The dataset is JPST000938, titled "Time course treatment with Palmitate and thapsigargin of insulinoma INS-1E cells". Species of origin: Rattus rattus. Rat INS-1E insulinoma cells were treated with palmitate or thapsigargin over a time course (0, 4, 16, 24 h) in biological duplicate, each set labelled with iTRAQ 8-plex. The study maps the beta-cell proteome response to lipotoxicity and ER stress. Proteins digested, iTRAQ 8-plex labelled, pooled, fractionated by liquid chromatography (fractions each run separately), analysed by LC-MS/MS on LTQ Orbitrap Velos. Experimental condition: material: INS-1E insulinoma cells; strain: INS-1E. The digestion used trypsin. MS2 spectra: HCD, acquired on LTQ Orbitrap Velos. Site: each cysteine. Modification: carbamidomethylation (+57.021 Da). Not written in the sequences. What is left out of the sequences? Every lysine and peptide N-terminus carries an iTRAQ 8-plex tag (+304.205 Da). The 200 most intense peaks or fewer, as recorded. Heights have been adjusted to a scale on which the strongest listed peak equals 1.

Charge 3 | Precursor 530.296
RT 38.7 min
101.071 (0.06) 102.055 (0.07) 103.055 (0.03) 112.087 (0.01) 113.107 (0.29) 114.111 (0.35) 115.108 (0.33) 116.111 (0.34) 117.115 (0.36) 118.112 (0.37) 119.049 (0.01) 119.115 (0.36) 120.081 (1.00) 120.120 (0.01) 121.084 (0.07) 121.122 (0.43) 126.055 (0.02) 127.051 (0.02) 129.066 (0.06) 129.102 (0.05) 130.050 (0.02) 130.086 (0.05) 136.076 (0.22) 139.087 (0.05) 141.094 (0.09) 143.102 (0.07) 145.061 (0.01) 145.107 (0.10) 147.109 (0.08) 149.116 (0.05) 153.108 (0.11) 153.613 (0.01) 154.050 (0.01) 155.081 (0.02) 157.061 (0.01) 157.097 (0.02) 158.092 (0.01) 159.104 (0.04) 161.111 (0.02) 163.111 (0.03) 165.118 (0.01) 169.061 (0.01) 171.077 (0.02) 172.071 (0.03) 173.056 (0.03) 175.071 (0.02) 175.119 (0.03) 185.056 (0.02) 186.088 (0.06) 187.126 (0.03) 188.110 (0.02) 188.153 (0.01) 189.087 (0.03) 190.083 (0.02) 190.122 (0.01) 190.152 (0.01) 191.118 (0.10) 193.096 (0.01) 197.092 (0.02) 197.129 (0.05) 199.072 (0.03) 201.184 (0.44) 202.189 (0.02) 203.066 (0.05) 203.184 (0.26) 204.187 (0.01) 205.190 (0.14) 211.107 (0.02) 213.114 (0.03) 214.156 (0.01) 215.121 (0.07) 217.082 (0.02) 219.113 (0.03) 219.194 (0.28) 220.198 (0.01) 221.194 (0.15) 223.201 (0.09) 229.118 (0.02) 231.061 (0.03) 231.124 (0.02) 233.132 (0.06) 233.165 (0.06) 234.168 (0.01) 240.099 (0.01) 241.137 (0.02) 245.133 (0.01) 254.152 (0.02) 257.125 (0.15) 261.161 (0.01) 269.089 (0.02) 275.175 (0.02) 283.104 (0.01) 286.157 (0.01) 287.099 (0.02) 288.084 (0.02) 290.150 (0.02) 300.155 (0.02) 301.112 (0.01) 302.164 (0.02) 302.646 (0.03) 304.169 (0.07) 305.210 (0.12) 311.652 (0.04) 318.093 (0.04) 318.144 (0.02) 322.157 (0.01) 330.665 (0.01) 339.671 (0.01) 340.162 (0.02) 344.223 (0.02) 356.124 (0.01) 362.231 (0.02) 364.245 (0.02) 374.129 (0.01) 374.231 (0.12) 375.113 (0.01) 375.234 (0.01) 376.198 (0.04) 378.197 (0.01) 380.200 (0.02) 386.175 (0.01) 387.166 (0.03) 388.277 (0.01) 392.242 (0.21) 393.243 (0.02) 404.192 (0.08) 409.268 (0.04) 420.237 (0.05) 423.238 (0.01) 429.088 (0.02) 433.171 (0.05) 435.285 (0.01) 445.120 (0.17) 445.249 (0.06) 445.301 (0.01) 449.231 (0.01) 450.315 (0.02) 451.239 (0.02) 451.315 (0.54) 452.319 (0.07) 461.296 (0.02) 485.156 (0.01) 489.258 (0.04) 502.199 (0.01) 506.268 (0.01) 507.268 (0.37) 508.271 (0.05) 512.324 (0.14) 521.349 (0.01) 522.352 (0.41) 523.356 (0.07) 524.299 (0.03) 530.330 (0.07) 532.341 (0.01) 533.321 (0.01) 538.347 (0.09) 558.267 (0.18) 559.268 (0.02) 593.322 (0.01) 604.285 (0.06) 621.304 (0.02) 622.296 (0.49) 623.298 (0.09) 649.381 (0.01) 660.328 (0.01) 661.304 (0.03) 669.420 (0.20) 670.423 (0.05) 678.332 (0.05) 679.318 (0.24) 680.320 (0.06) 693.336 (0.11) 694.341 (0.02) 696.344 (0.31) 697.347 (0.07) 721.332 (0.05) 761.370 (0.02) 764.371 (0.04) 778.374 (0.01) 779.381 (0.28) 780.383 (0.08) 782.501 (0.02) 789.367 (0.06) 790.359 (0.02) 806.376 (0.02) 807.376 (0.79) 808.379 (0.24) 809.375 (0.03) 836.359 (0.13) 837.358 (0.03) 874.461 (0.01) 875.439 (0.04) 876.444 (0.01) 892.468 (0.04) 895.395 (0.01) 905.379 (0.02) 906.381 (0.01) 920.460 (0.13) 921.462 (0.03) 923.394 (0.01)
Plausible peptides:
1. SDDGQIFAK	99%
Theoretical neutral mass: 1587.8718 Da | Share of listed intensity explained: 50% | Protein: Jerky homolog-like (Mouse) (Predicted) (Jrkl, A6JN68) | Precursor neutral mass: 1587.866 Da
Ions assigned: 451.315 y1, 522.352 y2, 669.420 y3, 782.501 y4, 392.242 b1, 507.268 b2, 622.296 b3, 679.318 b4, 807.376 b5, 920.460 b6, 489.258 b2-H2O, 604.285 b3-H2O, 661.304 b4-H2O, 789.367 b5-H2O, 364.245 a1, 779.381 a5, 892.468 a6, 288.084 internal DDG, 301.112 internal DGQ, 101.071 immonium Q, 305.210 cleaved tag, 113.107 reporter ion, 114.111 reporter ion, 115.108 reporter ion, 116.111 reporter ion, 117.115 reporter ion, 118.112 reporter ion, 119.115 reporter ion, 120.120 reporter ion, 121.122 reporter ion, 393.243 b1 M+1, 452.319 y1 M+1, 508.271 b2 M+1, 523.356 y2 M+1, 623.298 b3 M+1, 670.423 y3 M+1, 680.320 b4 M+1, 780.383 a5 M+1, 790.359 b5-H2O M+1, 808.379 b5 M+1, 809.375 b5 M+2, 921.462 b6 M+1